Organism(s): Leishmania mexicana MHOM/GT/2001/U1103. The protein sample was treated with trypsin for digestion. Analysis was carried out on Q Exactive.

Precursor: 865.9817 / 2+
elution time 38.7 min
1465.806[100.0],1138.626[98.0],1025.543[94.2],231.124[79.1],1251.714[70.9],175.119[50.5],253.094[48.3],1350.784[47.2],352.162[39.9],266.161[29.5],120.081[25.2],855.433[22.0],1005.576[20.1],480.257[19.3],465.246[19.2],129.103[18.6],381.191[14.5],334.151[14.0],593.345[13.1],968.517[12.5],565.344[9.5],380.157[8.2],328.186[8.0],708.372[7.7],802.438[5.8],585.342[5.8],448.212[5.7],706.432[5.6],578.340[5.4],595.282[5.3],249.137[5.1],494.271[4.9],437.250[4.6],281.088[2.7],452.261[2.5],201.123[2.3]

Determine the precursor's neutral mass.
The expression (m/z − 1.00728) × 2 evaluates to 1729.949 Da.

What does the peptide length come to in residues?
Peptide length = 15 residues.

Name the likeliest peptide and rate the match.
KHDVILGLFLFGTDR, 99%

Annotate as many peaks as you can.
120.081 -> immonium F, 175.119 -> y1, 249.137 -> b2-17, 253.094 -> internal HD, 266.161 -> b2, 328.186 -> internal DVI, 352.162 -> internal HDV, 381.191 -> b3, 448.212 -> y4, 452.261 -> a4, 465.246 -> internal HDVI, 480.257 -> b4, 565.344 -> a5, 593.345 -> b5, 595.282 -> y5, 706.432 -> b6, 708.372 -> y6, 855.433 -> y7, 968.517 -> y8, 1005.576 -> b9-18, 1025.543 -> y9, 1138.626 -> y10, 1251.714 -> y11, 1350.784 -> y12, 1465.806 -> y13

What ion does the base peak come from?
m/z 1465.806 is assigned as y13, that is, the last 13 residues (DVILGLFLFGTDR), charge 1+.

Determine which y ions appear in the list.
y1, y4, y5, y6, y7, y8, y9, y10, y11, y12 and y13.

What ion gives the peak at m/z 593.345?
The m/z 593.345 peak is b5, meaning the first 5 residues (KHDVI), charge 1+.